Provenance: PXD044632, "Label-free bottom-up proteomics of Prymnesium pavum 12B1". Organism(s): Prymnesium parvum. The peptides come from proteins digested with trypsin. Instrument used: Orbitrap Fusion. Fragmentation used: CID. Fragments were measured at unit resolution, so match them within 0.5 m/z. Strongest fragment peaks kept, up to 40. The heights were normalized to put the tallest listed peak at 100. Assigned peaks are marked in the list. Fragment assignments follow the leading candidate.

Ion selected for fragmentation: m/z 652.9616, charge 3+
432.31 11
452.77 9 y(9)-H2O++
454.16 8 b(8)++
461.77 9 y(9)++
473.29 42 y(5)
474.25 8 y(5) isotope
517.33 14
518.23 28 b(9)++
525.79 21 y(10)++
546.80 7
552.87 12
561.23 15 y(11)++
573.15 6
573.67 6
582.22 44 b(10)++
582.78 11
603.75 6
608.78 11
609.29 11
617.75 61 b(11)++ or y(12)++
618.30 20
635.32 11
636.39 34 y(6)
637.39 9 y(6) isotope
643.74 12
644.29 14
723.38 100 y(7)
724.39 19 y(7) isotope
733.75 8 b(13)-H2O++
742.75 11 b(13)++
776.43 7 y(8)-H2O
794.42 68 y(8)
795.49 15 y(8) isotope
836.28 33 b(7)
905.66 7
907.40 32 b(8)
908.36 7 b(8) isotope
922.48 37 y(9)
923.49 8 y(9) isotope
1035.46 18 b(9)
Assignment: DKDM[+15.9949]C[+57.0215]GLAQQASYPTGAK [99%]
Mods: oxidation on M4 and carbamidomethylation on C5; Molecular formula: C80H129N23O30S2; Error: -4.5 ppm; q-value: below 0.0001; Precursor neutral mass: 1955.863 Da; Order not fixed by the main ion series: D1-L7, P14-K18